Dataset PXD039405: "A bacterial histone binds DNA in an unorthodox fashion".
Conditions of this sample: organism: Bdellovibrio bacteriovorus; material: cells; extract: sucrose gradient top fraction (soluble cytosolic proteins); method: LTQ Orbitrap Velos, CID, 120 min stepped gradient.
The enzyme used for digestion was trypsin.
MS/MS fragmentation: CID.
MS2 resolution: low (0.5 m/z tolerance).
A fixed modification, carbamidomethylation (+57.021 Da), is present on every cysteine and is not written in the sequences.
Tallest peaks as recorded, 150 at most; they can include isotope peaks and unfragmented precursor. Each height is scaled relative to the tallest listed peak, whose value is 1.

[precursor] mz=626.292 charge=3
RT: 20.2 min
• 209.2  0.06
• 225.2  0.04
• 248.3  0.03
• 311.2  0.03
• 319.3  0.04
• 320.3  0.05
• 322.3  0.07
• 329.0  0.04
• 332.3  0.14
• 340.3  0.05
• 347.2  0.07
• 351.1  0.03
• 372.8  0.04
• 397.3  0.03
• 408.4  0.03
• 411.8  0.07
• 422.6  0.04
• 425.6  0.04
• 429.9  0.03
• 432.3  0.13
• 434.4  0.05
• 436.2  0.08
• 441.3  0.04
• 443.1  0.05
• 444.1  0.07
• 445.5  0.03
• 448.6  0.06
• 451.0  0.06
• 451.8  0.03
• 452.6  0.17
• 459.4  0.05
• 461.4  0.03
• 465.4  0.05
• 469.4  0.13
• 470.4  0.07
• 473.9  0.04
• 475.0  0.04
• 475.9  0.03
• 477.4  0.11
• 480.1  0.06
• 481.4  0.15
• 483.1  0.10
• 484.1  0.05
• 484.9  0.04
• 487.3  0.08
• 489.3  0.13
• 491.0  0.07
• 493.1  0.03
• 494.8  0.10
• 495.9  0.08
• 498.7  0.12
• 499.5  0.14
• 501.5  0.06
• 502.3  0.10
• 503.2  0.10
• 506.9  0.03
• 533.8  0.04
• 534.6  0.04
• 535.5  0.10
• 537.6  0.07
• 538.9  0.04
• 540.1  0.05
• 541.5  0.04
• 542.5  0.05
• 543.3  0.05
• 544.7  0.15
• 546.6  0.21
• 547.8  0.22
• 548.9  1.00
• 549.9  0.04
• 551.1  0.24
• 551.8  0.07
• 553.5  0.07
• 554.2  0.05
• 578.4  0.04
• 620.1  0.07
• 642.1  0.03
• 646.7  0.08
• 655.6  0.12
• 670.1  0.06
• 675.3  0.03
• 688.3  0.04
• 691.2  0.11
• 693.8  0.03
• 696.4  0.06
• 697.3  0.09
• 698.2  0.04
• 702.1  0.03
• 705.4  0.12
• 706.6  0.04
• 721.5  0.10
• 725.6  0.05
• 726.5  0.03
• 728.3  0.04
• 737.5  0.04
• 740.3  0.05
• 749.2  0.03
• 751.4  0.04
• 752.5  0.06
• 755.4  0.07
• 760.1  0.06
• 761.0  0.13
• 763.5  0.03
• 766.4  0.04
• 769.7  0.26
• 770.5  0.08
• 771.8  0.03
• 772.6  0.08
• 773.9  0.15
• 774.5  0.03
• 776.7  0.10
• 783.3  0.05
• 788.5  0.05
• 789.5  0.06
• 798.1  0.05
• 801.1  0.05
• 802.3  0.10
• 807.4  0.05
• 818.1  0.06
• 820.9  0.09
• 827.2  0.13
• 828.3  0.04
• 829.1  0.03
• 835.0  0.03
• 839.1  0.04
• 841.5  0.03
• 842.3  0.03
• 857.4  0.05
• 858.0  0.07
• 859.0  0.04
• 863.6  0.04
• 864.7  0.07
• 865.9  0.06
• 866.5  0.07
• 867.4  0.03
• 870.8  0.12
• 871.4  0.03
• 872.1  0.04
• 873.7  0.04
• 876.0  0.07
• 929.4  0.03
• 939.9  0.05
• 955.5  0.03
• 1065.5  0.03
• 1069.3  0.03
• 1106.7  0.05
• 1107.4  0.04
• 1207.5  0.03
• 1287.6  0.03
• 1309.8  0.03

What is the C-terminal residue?
It is lysine (K).

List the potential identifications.
HSDHSAHNQSAHVHGAGK
Reliability: secure, 99%
Next best: nothing close

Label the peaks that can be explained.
{"769.7": "y(15)^2", "332.3": "y(4)", "432.3": "y(9)^2", "827.2": "y(16)^2", "469.4": "y(5)", "705.4": "y(7)", "870.8": "y(17)^2", "655.6": "b(12)^2", "477.4": "b(4)", "776.7": "y(8)", "802.3": "b(15)^2", "340.3": "b(3)", "863.6": "y(9)", "225.2": "b(2)", "1309.8": "b(12)"}

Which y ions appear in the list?
y4, y5, y7, y8, y9, y15, y16 and y17.

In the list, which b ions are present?
b2, b3, b4, b12 and b15.

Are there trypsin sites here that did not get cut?
None.